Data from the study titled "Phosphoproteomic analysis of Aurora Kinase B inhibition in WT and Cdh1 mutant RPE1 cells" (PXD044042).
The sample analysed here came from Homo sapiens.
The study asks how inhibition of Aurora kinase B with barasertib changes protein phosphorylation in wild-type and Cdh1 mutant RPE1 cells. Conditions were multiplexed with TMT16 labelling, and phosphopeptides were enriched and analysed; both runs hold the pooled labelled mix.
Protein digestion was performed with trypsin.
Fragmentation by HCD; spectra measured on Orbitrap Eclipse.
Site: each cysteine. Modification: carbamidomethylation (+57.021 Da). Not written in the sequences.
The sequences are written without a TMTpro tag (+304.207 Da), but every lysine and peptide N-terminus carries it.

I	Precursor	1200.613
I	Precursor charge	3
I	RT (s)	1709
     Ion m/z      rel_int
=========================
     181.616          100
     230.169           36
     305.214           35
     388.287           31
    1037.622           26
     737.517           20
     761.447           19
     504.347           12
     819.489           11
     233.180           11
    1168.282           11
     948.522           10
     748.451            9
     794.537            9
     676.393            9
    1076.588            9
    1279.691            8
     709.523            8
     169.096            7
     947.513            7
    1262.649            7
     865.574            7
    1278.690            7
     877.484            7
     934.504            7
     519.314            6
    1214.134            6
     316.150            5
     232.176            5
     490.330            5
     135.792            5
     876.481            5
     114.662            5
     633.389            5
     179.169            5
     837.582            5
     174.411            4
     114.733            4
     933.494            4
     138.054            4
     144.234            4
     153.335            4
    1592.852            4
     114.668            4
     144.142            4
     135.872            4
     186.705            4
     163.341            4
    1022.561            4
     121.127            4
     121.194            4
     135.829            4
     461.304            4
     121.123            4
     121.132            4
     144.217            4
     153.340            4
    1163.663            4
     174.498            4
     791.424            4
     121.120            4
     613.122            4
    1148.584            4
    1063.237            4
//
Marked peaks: 316.15 (y3), 748.45 (y4), 819.49 (y5), 948.52 (y6), 1076.59 (y8), 1262.65 (y10), 737.52 (b1), 794.54 (b2), 865.57 (b3), 1037.62 (b5), 519.31 (b5^2), 1163.66 (b7-98), 1278.69 (b8-98), 709.52 (a1), 837.58 (a3), 633.39 (int(EAK)), 676.39 (int(DGKA)), 305.21 (cleaved tag), 1279.69 (b8-98+i)
Best match: KGAGDGS(ph)DEEVDGKADGAEAKPAE - 99%
Formula: C124[13C]28H248N31[15N]8O57P
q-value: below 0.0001
Protein's organism: Homo sapiens
Precursor neutral mass: 3598.817 Da
Stretches of unproven order: G4-D5, G6-K14, A15-D16, G17-A18, P22-E24